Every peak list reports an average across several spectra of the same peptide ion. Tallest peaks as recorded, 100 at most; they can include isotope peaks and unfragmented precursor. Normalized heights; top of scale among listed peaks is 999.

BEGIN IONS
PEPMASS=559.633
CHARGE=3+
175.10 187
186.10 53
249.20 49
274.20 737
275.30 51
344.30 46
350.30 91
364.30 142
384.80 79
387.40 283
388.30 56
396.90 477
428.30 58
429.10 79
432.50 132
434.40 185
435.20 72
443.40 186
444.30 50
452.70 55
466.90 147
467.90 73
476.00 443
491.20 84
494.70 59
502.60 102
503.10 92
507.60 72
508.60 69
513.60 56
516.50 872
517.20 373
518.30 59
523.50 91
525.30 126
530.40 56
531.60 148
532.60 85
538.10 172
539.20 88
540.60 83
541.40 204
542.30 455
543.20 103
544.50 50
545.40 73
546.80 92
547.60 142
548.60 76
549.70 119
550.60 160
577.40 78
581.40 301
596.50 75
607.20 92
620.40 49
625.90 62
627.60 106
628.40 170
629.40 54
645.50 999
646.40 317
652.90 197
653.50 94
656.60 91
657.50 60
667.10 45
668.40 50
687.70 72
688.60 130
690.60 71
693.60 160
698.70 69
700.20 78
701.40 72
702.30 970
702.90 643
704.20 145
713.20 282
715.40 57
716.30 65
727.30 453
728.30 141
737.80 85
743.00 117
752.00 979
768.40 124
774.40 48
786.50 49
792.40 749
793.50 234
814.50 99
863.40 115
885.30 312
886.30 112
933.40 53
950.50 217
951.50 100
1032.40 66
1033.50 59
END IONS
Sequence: GKIEEAVSAFEELVR [99%]
Elemental formula: C74H121N19O25 | Monoisotopic mass: 1675.8781 Da | Explained intensity: 62% | Order taken from the database: G1-K2, I3-E4, E5-A6
Annotated peaks: [(645.50, "y5"), (752.00, "b14++"), (702.30, "b13++"), (516.50, "y4"), (792.40, "y6"), (274.20, "y2"), (396.90, "y6++"), (727.30, "b7"), (476.00, "y8++"), (517.20, "b10++"), (646.40, "y5 isotope"), (885.30, "b9"), (581.40, "b11++"), (387.40, "y3"), (793.50, "y6 isotope"), (950.50, "y8"), (175.10, "y1"), (443.40, "b9++"), (434.40, "b9-H2O++"), (628.40, "b6"), (693.60, "b13-H2O++"), (364.30, "b7++"), (728.30, "b7 isotope"), (432.50, "y7++"), (525.30, "y9++"), (743.00, "b14-H2O++"), (863.40, "y7"), (886.30, "b9 isotope"), (951.50, "y8 isotope"), (814.50, "b8"), (428.30, "b4"), (388.30, "y3 isotope"), (629.40, "b6 isotope"), (186.10, "b2"), (774.40, "y6-H2O")]

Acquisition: Species of origin: Rattus norvegicus. How were the ions fragmented? By CID. Fragment masses are of low resolution, good to about 0.5 m/z.